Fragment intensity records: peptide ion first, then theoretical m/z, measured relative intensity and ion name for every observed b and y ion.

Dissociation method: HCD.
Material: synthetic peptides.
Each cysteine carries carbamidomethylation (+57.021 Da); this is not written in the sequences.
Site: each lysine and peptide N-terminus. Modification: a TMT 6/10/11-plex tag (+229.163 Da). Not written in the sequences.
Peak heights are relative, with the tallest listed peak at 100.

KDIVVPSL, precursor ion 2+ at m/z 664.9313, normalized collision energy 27
219.1339 3 y2
316.1867 50 y3
415.2551 5 y4
457.8074 19 b4²⁺
507.3416 100 b5²⁺
555.8680 5 b6²⁺
599.3840 7 b7²⁺
702.4550 1 b2
914.6075 4 b4
1013.6760 15 b5

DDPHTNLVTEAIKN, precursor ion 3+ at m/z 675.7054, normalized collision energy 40
345.1971 11 b1
347.6715 8 b4²⁺
398.1954 6 b5²⁺
455.2168 12 b6²⁺
460.2241 100 b2
490.3187 12 y2
511.7589 6 b7²⁺
557.2769 10 b3
603.4027 4 y3
674.4398 5 y4
694.3358 4 b4
803.4824 3 y5
904.5301 7 y6
1003.5985 2 y7

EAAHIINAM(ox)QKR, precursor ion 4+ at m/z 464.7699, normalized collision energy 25
319.6766 88 b4²⁺
376.2186 29 b5²⁺
430.2499 3 b2
432.7607 6 b6²⁺
439.7576 3 y5²⁺
452.5975 12 y9³⁺
496.7791 35 y6²⁺
501.2870 41 b3
553.3211 100 y7²⁺
609.8632 53 y8²⁺
638.3459 29 b4

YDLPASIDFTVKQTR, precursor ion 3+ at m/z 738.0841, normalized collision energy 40
175.1190 22 y1
276.1666 4 y2
393.2336 14 b1
404.2252 4 y3
430.7794 2 y5²⁺
481.3032 3 y6²⁺
508.2605 100 b2
554.8375 34 y7²⁺
612.3509 3 y8²⁺
621.3445 53 b3
668.8929 5 y9²⁺
712.4089 3 y10²⁺
718.3973 7 b4
747.9275 3 y11²⁺
761.4831 8 y4
789.4344 17 b5
796.4539 13 y12²⁺
852.9959 4 y13²⁺
860.5515 5 y5
876.4664 16 b6
961.5992 9 y6
989.5505 3 b7
1019.5667 3 b14²⁺
1104.5775 13 b8
1108.6676 13 y7
1223.6946 11 y8
1336.7786 5 y9
1423.8107 5 y10
1494.8478 3 y11
1591.9005 6 y12

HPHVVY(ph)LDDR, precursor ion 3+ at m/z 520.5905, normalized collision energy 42
175.1190 51 y1
184.1182 3 b1²⁺
290.1459 63 y2
301.1740 54 b3²⁺
350.7083 12 b4²⁺
367.2291 100 b1
400.2425 6 b5²⁺
405.1729 6 y3
464.2819 8 b2
518.2569 6 y4
521.7573 5 b6²⁺
548.7448 4 y8²⁺
601.3408 16 b3
761.2866 16 y5
860.3550 24 y6
959.4234 16 y7
1096.4823 3 y8

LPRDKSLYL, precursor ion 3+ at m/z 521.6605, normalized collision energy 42
132.1019 15 y1
295.1652 28 y2
298.7077 6 b3²⁺
343.2543 100 b1
356.2212 24 b4²⁺
534.8502 6 b5²⁺
578.3661 5 b6²⁺
596.4081 2 b3
610.8636 42 y8²⁺
634.9082 3 b7²⁺
711.4351 13 b4
852.5392 7 y5
967.5662 4 y6

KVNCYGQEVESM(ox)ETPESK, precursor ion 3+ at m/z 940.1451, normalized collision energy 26
463.3078 11 y2
654.8604 11 b7²⁺
689.4031 100 y4
719.3817 56 b8²⁺
768.9159 56 b9²⁺
790.4508 33 y5
833.4372 67 b10²⁺
876.9532 22 b11²⁺
950.4709 22 b12²⁺
1014.9922 33 b13²⁺
1065.5160 67 b14²⁺
1066.5288 22 y7
1153.5608 22 y8
1282.6034 22 y9

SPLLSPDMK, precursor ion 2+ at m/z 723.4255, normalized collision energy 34
317.2022 100 b1
360.2016 3 y4²⁺
376.2757 23 y1
507.3162 91 y2
527.3391 32 b3
565.3281 13 y8²⁺
622.3431 6 y3
640.4232 47 b4
719.3959 84 y4
727.4551 41 b5
806.4280 61 y5
919.5120 24 y6
939.5349 38 b7
1032.5961 6 y7
1070.5753 4 b8
1129.6488 59 y8

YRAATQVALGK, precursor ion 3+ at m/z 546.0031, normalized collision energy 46
275.1710 19 b2²⁺
310.6895 2 b3²⁺
346.2081 2 b4²⁺
376.2757 27 y1
393.2336 8 b1
396.7319 8 b5²⁺
433.2972 100 y2
460.7612 61 b6²⁺
510.2954 23 b7²⁺
545.8140 19 b8²⁺
546.3813 45 y3
549.3347 5 b2
602.3560 3 b9²⁺
617.4184 45 y4
620.3718 2 b3
691.4089 2 b4
716.4868 10 y5
792.4565 10 b5
844.5453 1 y6
920.5151 19 b6
945.5930 1 y7
1019.5836 6 b7
1090.6206 4 b8

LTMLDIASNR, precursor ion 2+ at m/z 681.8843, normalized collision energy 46
175.1190 53 y1
289.1619 6 y2
343.2543 38 b1
376.1939 9 y3
444.3019 35 b2
447.2310 13 y4
560.3151 63 y5
575.3424 31 b3
675.3420 4 y6
688.4265 12 b4
803.4534 100 b5
916.5375 5 b6
1020.5143 6 y9

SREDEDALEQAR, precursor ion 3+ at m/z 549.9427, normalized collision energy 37
175.1190 37 y1
237.1553 7 b2²⁺
246.1561 8 y2
301.6766 6 b3²⁺
308.6743 2 y5²⁺
317.2022 2 b1
359.1901 99 b4²⁺
374.2146 26 y3
423.7114 15 b5²⁺
481.2249 100 b6²⁺
503.2572 36 y4
516.7434 32 b7²⁺
573.2855 33 b8²⁺
616.3413 25 y5
637.8068 45 b9²⁺
666.3129 2 y11²⁺
687.3784 55 y6
701.8360 24 b10²⁺
717.3729 2 b4
737.3546 11 b11²⁺
802.4053 17 y7
846.4155 1 b5
931.4479 26 y8
961.4424 5 b6
1032.4795 5 b7
1046.4749 3 y9
1145.5636 2 b8
1175.5175 2 y10
1274.6062 4 b9